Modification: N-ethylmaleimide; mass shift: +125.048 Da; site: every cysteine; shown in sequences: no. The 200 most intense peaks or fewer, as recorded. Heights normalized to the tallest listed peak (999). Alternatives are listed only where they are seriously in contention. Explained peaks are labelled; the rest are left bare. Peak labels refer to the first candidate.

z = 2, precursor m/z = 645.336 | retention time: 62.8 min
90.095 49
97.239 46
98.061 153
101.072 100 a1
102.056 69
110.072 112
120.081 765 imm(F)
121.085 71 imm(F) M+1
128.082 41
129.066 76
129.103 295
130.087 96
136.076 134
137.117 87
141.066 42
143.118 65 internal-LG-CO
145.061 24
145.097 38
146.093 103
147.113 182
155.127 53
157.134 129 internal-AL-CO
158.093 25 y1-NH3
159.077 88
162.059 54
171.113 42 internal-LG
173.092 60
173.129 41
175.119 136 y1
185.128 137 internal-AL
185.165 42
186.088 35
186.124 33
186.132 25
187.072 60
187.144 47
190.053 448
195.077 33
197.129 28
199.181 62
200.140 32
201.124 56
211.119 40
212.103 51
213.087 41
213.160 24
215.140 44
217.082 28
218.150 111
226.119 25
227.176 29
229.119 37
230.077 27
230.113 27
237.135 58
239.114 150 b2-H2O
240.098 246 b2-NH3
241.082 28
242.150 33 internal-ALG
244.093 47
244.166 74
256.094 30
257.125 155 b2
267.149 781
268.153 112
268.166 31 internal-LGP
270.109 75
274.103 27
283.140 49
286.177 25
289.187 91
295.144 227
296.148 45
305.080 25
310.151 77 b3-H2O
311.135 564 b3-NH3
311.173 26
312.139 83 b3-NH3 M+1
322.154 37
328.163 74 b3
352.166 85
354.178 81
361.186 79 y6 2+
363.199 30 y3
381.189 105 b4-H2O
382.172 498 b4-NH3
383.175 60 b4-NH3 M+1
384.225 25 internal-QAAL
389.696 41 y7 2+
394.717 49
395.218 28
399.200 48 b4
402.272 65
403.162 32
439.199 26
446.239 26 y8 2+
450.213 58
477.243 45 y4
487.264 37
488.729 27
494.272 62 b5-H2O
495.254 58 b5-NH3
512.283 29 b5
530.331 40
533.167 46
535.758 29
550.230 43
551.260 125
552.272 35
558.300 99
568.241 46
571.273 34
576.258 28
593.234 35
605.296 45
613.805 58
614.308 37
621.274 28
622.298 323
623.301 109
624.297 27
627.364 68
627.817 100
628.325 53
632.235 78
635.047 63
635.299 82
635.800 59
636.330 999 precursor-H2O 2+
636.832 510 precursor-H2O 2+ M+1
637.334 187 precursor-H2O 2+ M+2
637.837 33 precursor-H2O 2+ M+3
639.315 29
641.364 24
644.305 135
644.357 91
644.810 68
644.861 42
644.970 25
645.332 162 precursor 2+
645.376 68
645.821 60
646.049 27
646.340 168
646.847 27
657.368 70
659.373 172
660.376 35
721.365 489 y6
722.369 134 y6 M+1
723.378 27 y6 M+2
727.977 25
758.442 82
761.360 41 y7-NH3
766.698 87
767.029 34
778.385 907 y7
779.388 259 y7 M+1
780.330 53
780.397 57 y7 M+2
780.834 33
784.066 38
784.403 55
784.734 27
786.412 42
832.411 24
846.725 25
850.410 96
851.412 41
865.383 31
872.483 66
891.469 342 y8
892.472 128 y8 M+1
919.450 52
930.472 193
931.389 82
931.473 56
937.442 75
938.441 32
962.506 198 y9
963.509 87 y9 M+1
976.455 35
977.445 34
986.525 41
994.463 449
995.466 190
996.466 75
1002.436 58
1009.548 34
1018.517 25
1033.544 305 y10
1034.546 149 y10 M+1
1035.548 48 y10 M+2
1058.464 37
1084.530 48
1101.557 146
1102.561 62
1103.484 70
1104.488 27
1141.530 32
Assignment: QQAALGPFNTSR - near certain
PTMs: none
Calculated mass: 1288.6524 Da
Share of listed intensity explained: 46%
Backbone bonds with an ion: 8 of 11
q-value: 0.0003
Protein: LD35087p (Acbp8, Q9VWD5)
Organism: Drosophila melanogaster
Neutral mass: 1288.657 Da
Stretches of unproven order: P7-F8, T10-S11

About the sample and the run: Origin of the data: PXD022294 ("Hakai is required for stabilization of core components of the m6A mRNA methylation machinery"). The biological material was derived from Drosophila melanogaster. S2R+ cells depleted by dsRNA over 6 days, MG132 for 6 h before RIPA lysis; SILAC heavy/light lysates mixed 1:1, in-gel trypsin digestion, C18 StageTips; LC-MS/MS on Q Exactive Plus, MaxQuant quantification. Recorded for this sample: strain: S2R+; material: cells; silac mix: Hakai knockdown (heavy) vs lacZ control knockdown (light), forward. Proteolytic enzyme: trypsin. MS instrument: Q Exactive Plus | fragmentation: HCD.